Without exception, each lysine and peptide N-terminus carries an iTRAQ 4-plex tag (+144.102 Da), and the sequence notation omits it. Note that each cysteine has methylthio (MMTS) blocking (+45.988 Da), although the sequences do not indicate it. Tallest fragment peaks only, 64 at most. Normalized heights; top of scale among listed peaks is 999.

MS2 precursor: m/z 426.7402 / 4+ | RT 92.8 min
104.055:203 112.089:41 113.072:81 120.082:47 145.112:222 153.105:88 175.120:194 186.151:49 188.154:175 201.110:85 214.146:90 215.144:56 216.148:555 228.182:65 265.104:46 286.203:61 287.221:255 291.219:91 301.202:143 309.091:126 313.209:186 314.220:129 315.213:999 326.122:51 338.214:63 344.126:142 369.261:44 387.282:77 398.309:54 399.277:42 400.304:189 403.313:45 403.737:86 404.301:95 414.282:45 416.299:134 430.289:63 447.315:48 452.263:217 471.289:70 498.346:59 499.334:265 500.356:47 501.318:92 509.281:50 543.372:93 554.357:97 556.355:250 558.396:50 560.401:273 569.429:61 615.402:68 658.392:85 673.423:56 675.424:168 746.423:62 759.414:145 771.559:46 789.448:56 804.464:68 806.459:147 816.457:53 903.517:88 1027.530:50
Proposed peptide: AVIAGMNPMDLKR
Conf.: 99%
PTMs: only the fixed ones | Calculated monoisotopic mass: 1702.9466 Da | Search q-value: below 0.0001 | Protein: Chaperonin GroEL (groEL, B5EN19) | Species: Acidithiobacillus ferrooxidans | Observed mass: 1702.932 Da | Order taken from the database: I3-A4
Identified fragments: 175.12 y1, 447.32 y2, 560.40 y3, 675.42 y4, 338.21 y4++, 806.46 y5, 403.74 y5++, 903.52 y6, 452.26 y6++, 509.28 y7++, 216.15 b1, 315.21 b2, 499.33 b4, 556.36 b5, 430.29 y2-NH3, 543.37 y3-NH3, 658.39 y4-NH3, 789.45 y5-NH3, 188.15 a1, 287.22 a2, 400.30 a3, 344.13 internal PMD

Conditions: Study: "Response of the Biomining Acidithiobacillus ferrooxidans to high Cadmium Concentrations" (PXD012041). The sample under study is from Acidithiobacillus ferrooxidans ATCC 53993. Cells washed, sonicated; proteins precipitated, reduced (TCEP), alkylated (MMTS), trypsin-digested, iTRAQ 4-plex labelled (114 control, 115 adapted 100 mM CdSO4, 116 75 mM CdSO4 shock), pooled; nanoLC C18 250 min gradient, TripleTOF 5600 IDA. The sample: strain: ATCC 53993; material: cells; itraq mix: control (114), adapted to 100 mM CdSO4 (115), 60 min shock in 75 mM CdSO4 (116). The proteins underwent trypsin digestion. The mass spectrometer used for acquisition was TripleTOF 5600.